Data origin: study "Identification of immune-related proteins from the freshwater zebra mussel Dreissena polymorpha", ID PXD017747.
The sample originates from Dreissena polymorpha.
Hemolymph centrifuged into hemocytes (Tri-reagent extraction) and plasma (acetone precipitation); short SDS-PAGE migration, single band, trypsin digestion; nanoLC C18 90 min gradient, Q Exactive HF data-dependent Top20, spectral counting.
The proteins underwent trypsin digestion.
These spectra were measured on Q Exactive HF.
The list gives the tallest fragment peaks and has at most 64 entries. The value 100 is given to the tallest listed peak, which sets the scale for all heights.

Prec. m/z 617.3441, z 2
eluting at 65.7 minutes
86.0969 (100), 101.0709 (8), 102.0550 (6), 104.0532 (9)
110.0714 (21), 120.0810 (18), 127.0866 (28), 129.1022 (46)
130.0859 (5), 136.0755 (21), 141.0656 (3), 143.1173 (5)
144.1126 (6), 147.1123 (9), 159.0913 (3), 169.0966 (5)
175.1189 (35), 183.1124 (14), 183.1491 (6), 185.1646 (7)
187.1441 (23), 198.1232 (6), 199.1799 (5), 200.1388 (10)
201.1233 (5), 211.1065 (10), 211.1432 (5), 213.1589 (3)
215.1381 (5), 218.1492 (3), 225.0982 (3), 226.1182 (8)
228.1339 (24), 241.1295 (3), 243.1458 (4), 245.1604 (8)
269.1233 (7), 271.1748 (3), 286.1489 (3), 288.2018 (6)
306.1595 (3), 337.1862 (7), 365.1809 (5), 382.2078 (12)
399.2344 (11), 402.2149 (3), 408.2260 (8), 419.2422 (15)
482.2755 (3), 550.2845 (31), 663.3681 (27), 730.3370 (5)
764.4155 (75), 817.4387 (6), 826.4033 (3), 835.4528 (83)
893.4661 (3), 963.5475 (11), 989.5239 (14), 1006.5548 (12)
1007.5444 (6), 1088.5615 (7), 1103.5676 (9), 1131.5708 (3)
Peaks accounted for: [(175.12, "y1 +R"), (288.20, "y2 +L"), (419.24, "y3 +M"), (550.28, "y4 +M"), (663.37, "y5 +I"), (764.42, "y6 +T"), (835.45, "y7 +A"), (1006.55, "y8 +K(+43.01)"), (228.13, "b2 +LN"), (399.23, "b3 +K(+43.01)"), (408.23, "b7^2"), (271.17, "y2-NH3"), (402.21, "y3-NH3"), (817.44, "y7-H2O"), (989.52, "y8-NH3"), (1103.57, "y9-NH3"), (211.11, "b2-NH3"), (382.21, "b3-NH3"), (200.14, "a2"), (187.14, "internal TI-CO"), (215.14, "internal TI"), (243.15, "internal K(+43.01)A"), (286.15, "internal NK(+43.01)"), (86.10, "imm. L/I"), (104.05, "imm. M")]
Plausible peptides:
1) LNK(+43.01)ATIMMLR | 0.90
Monoisotopic mass: 1232.6733 Da
Precursor mass error: +0.3 ppm
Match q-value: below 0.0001
Organism: Dreissena polymorpha
Observed mass: 1232.674 Da
Stretches of unproven order: L1-N2